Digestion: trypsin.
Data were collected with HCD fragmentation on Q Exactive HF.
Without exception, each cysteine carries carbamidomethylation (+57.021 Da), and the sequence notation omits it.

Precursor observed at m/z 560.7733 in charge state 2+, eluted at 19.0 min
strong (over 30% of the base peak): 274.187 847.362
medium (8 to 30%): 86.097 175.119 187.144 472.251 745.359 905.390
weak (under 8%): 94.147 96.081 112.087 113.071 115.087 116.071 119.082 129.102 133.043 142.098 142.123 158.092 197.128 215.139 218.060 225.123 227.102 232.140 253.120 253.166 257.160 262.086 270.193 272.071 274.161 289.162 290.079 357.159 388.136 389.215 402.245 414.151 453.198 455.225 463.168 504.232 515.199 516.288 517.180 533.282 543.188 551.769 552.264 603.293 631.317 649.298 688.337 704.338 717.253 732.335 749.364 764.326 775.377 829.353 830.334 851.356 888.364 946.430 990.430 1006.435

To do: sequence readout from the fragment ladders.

The 2+ precursor at m/z 560.7733 corresponds to a neutral mass of 1119.532 Da.

Starting from water plus a proton (19.018), the y series reads from the C-terminus:
y1 175.119: +156.101 = R
y2 274.187: +99.068 = V
y3 389.215: +115.028 = D
y5 649.298: +260.083 = a gap, perhaps E + M
y6 764.326: +115.028 = D
y7 851.356: +87.030 = S
Last y ion to MH+: 269.18 = a gap, perhaps L/I + R

b series, N-terminal residue first, counted from a proton (1.007):
b2 270.193: +269.186 = a gap, perhaps L/I + R
b4 472.251: +202.058 = a gap, perhaps A + M, or D + S
b5 603.293: +131.042 = M
b6 732.335: +129.042 = E
b7 847.362: +115.027 = D
b8 946.430: +99.068 = V
Remainder from the last b ion to MH+ minus water: 156.10 = R

These singly charged ions give only part of the sequence: <gap 269.186>SDMEDVR.

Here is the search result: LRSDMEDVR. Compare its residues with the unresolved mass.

Gap 269.186 -> LR (269.185)
The whole peptide comes to 1119.534 Da, against 1119.532 measured.

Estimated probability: 99%
Peaks accounted for: 274.187 is y2; 847.362 is b7; 86.097 is Imm-L/I; 175.119 is y1; 472.251 is b4; 851.356 is y7; 253.166 is b2-NH3; 732.335 is b6; 649.298 is y5; 257.160 is y2-NH3; 158.092 is y1-NH3; 270.193 is b2; 112.087 is Imm-R-NH3; 603.293 is b5; 704.338 is a6; 990.430 is y8-NH3; 830.334 is b7-NH3; 389.215 is y3; 552.264 is parent-NH3++; 551.769 is parent-H2O++; 829.353 is b7-H2O; 946.430 is b8; 764.326 is y6; 455.225 is b4-NH3; 504.232 is y8++